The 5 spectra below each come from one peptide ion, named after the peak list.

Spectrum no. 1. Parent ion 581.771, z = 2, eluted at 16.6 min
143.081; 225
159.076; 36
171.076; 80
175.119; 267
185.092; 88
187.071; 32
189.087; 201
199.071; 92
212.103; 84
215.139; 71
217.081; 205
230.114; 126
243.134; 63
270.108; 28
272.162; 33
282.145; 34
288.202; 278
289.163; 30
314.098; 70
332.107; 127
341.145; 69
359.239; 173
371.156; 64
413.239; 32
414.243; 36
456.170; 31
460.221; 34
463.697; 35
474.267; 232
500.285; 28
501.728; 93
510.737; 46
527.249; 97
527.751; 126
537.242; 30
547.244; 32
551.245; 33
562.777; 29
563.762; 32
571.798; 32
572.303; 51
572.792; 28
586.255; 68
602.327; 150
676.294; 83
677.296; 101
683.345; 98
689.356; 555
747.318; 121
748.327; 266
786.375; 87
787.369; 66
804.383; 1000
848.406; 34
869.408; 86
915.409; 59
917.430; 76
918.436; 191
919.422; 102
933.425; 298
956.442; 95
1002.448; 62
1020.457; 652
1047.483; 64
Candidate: AASEN(deam)SQDALR [99%]
Modifications: deamidation on N5; Elemental formula: C45H75N15O21; Calculated monoisotopic mass: 1161.5262 Da; Measured neutral mass: 1161.527 Da; Residues whose order the peaks leave open: none
What each peak is: [(143.081, "b2"), (159.076, "AS internal"), (175.119, "y1"), (187.071, "DA internal"), (189.087, "SE-CO internal"), (199.071, "SE-H2O internal"), (212.103, "b3-H2O"), (217.081, "SE internal"), (230.114, "b3"), (288.202, "y2"), (314.098, "SEN(deam)-H2O internal"), (332.107, "SEN(deam) internal"), (341.145, "b4-H2O"), (359.239, "y3"), (456.170, "b5-H2O"), (474.267, "y4"), (501.728, "y9-H2O++"), (510.737, "y9++"), (537.242, "y10-H2O++"), (602.327, "y5"), (689.356, "y6"), (786.375, "y7-H2O"), (804.383, "y7"), (915.409, "y8-H2O"), (933.425, "y8"), (1002.448, "y9-H2O"), (1020.457, "y9")]

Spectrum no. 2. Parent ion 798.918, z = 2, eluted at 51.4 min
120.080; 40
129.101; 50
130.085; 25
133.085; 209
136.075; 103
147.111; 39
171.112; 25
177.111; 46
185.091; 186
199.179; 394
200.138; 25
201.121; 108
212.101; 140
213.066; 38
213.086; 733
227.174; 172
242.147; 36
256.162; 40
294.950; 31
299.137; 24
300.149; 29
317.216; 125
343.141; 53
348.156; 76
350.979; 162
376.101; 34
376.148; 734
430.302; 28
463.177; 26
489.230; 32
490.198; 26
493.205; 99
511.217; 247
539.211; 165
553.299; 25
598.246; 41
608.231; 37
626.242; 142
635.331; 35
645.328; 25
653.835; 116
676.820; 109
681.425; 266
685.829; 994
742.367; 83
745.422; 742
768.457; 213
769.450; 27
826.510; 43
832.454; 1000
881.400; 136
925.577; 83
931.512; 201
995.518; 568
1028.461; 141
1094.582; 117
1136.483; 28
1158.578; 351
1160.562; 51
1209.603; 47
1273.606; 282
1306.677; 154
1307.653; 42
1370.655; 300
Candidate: ILPDYYSPAM(ox)LGLK [99%]
Modifications: oxidation on M10; Elemental formula: C75H117N15O21S; Calculated monoisotopic mass: 1595.8269 Da; Measured neutral mass: 1595.821 Da; Residues whose order the peaks leave open: P8-M10, G12-L13
What each peak is: [(129.101, "y1-H2O"), (130.085, "y1-NH3"), (136.075, "imm. Y"), (147.111, "y1"), (171.112, "LG internal"), (185.091, "SP internal"), (199.179, "a2"), (213.086, "PD internal"), (227.174, "b2"), (317.216, "y3"), (348.156, "YSP internal"), (376.148, "PDY internal"), (430.302, "y4"), (489.230, "LPDY internal"), (511.217, "YYSP internal"), (539.211, "PDYY internal"), (626.242, "PDYYS internal"), (653.835, "y12-CH4SO++"), (676.820, "y12-H2O++"), (681.425, "y7-CH4SO"), (685.829, "y12++"), (742.367, "y13++"), (745.422, "y7"), (768.457, "y8-CH4SO"), (832.454, "y8"), (931.512, "y9-CH4SO"), (995.518, "y9"), (1094.582, "y10-CH4SO"), (1158.578, "y10"), (1209.603, "y11-CH4SO"), (1273.606, "y11"), (1370.655, "y12")]

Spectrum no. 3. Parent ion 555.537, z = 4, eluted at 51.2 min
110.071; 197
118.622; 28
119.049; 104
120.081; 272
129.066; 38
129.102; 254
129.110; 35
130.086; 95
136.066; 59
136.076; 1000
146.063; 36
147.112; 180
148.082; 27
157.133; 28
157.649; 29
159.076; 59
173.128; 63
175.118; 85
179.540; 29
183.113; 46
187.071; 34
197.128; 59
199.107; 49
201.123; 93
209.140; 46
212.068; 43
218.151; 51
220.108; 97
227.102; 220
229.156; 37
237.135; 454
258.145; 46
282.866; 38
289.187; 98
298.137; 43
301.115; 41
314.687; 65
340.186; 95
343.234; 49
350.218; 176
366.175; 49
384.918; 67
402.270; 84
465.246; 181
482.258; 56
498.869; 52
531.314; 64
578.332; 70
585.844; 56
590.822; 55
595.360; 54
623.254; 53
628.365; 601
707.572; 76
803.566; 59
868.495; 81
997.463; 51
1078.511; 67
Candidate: VHLDIQVGEHANNYPEIAAK isolated at M+1 [90%]
Modifications: none; Elemental formula: C98H152N28O31; Calculated monoisotopic mass: 2217.1178 Da; Measured neutral mass: 2218.119 Da (M+1 peak); Residues whose order the peaks leave open: V1-H2, Q6-Y14
What each peak is: [(110.071, "imm. H"), (129.102, "y1-H2O"), (130.086, "y1-NH3"), (136.076, "imm. Y"), (147.112, "y1"), (159.076, "GE-CO internal"), (187.071, "GE internal"), (199.107, "PE-CO internal"), (201.123, "y2-NH3"), (209.140, "a2"), (218.151, "y2"), (227.102, "PE internal"), (237.135, "b2"), (289.187, "y3"), (314.687, "y6++"), (340.186, "PEI internal"), (350.218, "b3"), (366.175, "HLD internal"), (402.270, "y4"), (465.246, "b4"), (482.258, "PEIAA internal"), (531.314, "y5"), (578.332, "b5"), (628.365, "y6")]

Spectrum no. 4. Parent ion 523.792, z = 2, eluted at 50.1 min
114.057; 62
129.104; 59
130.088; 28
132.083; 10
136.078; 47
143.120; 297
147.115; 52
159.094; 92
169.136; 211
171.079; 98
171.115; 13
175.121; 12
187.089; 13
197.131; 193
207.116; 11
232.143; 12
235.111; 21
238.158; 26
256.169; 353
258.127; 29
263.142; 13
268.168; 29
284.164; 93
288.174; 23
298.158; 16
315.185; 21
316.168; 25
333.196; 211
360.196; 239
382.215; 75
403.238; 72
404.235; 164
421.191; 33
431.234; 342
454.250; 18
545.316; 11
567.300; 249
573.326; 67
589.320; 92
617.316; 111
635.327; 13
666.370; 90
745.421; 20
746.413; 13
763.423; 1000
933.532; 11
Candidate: (ac)-AGIPVYAWK [99%]
Modifications: acetylation on the N-terminus; Elemental formula: C52H75N11O12; Calculated monoisotopic mass: 1045.5597 Da; Measured neutral mass: 1045.569 Da; Residues whose order the peaks leave open: none
What each peak is: [(114.057, "b1"), (129.104, "y1-H2O"), (130.088, "y1-NH3"), (136.078, "imm. Y"), (143.120, "GI-CO internal"), (147.115, "y1"), (159.094, "imm. W"), (169.136, "PV-CO internal"), (171.079, "b2"), (171.115, "GI internal"), (197.131, "PV internal"), (207.116, "YA-CO internal"), (235.111, "YA internal"), (256.169, "a3"), (258.127, "AW internal"), (263.142, "VY internal"), (268.168, "GIP internal"), (284.164, "b3"), (315.185, "y2-H2O"), (316.168, "y2-NH3"), (333.196, "y2"), (360.196, "PVY internal"), (382.215, "y6++"), (404.235, "y3"), (421.191, "YAW internal"), (431.234, "PVYA internal"), (567.300, "y4"), (617.316, "PVYAW internal"), (666.370, "y5"), (763.423, "y6"), (933.532, "y8")]

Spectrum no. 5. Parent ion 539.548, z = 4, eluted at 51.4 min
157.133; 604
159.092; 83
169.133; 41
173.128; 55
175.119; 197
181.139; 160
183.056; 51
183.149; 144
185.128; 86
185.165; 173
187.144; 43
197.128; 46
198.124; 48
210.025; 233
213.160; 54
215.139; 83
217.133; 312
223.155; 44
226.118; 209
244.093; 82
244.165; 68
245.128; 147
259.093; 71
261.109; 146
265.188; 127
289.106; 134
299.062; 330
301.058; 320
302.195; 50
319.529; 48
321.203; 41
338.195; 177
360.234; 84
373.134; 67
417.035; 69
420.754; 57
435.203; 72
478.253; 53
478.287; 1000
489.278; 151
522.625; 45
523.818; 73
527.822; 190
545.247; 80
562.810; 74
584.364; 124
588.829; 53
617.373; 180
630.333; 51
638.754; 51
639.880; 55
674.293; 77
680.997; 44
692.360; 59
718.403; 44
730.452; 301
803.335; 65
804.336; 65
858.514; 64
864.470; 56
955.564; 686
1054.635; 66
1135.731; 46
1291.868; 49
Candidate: ALPFWNEEIVPQIKEGKR isolated at M+1 [90%]
Modifications: none; Elemental formula: C100H156N26O27; Calculated monoisotopic mass: 2153.1633 Da; Measured neutral mass: 2154.163 Da (M+1 peak); Residues whose order the peaks leave open: A1-L2, P3-E8, G16-K17
What each peak is: [(157.133, "a2"), (159.092, "imm. W"), (169.133, "VP-CO internal"), (175.119, "y1"), (185.128, "b2"), (185.165, "IV-CO internal"), (197.128, "VP internal"), (198.124, "PQ-CO internal"), (213.160, "IV internal"), (217.133, "PF-CO internal"), (226.118, "PQ internal"), (244.093, "NE internal"), (245.128, "PF internal"), (259.093, "EE internal"), (360.234, "y3"), (373.134, "NEE internal"), (420.754, "y7-H2O++"), (478.287, "y8++"), (489.278, "y4"), (527.822, "y9++"), (545.247, "PFWN internal"), (584.364, "y10++"), (617.373, "y5"), (639.880, "y11-H2O++"), (674.293, "PFWNE internal"), (730.452, "y6"), (803.335, "PFWNEE internal"), (804.336, "PFWNEE internal isotope"), (858.514, "y7"), (955.564, "y8"), (1054.635, "y9")]

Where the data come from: Sample source (organism): Homo sapiens. Enzyme used for proteolysis: trypsin. Fragmentation was done with HCD.